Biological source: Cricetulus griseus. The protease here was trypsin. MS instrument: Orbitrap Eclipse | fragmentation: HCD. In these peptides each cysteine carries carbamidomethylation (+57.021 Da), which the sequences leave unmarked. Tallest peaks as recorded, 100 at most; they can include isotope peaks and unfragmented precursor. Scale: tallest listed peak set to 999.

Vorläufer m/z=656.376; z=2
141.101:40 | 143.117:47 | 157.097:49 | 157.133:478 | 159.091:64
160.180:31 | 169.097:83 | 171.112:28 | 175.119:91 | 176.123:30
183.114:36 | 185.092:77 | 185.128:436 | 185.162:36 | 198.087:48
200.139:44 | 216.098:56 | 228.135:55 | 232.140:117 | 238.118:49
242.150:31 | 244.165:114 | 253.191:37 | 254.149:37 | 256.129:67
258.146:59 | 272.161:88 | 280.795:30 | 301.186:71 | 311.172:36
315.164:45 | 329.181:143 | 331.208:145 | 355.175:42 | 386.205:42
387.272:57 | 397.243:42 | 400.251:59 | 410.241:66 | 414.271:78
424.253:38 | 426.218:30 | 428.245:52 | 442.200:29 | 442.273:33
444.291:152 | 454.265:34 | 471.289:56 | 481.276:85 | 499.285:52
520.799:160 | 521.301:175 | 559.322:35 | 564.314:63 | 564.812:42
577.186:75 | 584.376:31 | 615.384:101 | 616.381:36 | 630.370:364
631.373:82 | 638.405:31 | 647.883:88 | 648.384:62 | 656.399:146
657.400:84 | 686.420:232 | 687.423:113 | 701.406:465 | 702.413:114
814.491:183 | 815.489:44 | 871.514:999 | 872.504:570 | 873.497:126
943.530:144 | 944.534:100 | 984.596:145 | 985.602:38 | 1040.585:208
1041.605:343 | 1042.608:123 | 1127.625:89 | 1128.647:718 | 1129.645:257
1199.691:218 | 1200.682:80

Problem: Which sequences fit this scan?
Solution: ALSPAWALDLVR
Assignment confidence: 0.99

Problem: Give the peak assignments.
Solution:
a2 157.13
W immonium 159.09
y1 175.12
y1+i 176.12
b2 185.13
internal SPA-H2O 238.12
a3 244.17
b3-H2O 254.15
internal SPA 256.13
b3 272.16
internal PAW 355.18
y3 387.27
y7-NH3^2 428.25
y9^2 520.80
y9^2+i 521.30
y10^2 564.31
y10^2+i 564.81
y5 615.38
y6 686.42
y6+i 687.42
y7 872.50
y8 943.53
y8+i 944.53
y9 1040.59
y10 1127.63

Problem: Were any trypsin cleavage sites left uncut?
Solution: No missed sites.

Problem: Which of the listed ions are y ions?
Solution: y1, y3, y5, y6, y7, y8, y9 and y10.